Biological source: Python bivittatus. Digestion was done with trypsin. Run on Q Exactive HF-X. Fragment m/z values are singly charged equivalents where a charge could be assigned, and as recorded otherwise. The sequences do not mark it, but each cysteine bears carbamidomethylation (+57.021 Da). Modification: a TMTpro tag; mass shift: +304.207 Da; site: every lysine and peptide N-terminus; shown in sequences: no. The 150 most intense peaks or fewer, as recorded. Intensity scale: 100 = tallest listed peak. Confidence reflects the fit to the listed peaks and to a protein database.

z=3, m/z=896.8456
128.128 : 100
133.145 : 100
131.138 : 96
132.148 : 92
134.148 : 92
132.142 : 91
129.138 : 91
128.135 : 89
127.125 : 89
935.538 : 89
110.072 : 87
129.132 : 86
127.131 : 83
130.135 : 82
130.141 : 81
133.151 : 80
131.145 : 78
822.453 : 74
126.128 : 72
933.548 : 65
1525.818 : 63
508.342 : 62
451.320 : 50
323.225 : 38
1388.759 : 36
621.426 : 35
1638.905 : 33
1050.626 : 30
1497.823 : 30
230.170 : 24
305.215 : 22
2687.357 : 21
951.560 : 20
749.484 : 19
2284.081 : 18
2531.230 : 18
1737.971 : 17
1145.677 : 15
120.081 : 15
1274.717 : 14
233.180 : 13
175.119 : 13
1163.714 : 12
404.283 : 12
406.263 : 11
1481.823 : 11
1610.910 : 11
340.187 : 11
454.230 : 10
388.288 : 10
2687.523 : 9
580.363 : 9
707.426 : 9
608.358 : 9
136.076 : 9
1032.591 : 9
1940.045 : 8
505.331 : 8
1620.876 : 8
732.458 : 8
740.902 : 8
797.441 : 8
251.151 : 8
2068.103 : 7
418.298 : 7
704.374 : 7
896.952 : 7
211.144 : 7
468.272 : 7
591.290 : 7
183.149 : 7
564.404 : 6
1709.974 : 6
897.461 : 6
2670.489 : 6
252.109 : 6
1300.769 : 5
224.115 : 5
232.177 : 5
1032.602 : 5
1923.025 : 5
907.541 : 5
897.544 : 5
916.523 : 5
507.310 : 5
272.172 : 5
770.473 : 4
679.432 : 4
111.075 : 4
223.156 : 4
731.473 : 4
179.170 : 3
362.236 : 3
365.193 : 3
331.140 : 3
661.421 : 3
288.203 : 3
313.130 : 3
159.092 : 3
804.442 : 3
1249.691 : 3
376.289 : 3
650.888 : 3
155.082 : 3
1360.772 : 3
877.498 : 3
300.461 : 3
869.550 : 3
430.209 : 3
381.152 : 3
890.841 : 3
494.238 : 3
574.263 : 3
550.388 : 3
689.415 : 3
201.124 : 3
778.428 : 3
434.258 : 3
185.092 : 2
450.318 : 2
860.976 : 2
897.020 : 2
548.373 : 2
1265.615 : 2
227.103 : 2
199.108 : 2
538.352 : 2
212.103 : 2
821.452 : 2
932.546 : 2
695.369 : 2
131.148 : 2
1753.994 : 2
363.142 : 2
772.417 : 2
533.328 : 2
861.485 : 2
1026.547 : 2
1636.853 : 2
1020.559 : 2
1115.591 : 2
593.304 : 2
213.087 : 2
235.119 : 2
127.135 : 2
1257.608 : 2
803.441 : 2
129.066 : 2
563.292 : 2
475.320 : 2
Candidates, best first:
- TTTVDLPIENHLVW[Oxidation]QIGK (confidence 0.90)
Modifications: oxidation on W14; Formula: C110[13C]14H200N26[15N]4O35; Monoisotopic mass: 2687.5143 Da; Intensity explained: 83%; Cleavages seen: 17 of 17; From protein: Heat shock 70 kDa protein 4 (HSPA4, A0A9F2KW62); Species: Python bivittatus; Measured neutral mass: 2687.515 Da; Order not shown by the fragments: none
Marked peaks: reporter 128.128, reporter 133.145, reporter 131.138, reporter 132.148, reporter 134.148, reporter 132.142, reporter 129.138, reporter 128.135, reporter 127.125, b6 935.538, imm. H 110.072, reporter 129.132, reporter 127.131, reporter 130.135, reporter 130.141, reporter 133.151, reporter 131.145, b5 822.453, reporter 126.128, b11 1525.818, y2 508.342, y1 451.320, b10 1388.759, y3 621.426, b12 1638.905, y6 1050.626, a11 1497.823, intact tag 305.215, y5 951.560, y4 749.484, b13 1737.971, b8 1145.677, b9 1274.717, y7 1163.714, b1 406.263, a12 1610.910, int. PIE 340.187, int. PIEN 454.230, a3 580.363, b4 707.426, b3 608.358, b7 1032.591, b14 1940.045, y4-NH3 732.458, int. HL 251.151, b15 2068.103, int. PIENHL 704.374, int. LP 211.144, int. PIENH 591.290, int. LP-CO 183.149, a13 1709.974, int. NH 252.109, y8 1300.769, int. NH-CO 224.115, b14-NH3 1923.025, a6 907.541, b2 507.310, a4 679.432, imm. H 13C 111.075, int. HL-CO 223.156, y4-H2O 731.473, int. NHL 365.193, int. W[Oxidation]Q 331.140, imm. W 159.092, b5-H2O 804.442, y8++ 650.888, a10 1360.772, y12++ 877.498, int. VW[Oxidation]Q 430.209, int. ENH 381.152, precursor-H2O+++ 890.841, int. IENH 494.238, b4-H2O 689.415, int. TV 201.124, b13-NH3++ 860.976, reporter 131.148, y12 1753.994, int. ENH-H2O 363.142, b13-NH3++ 13C 861.485, reporter 127.135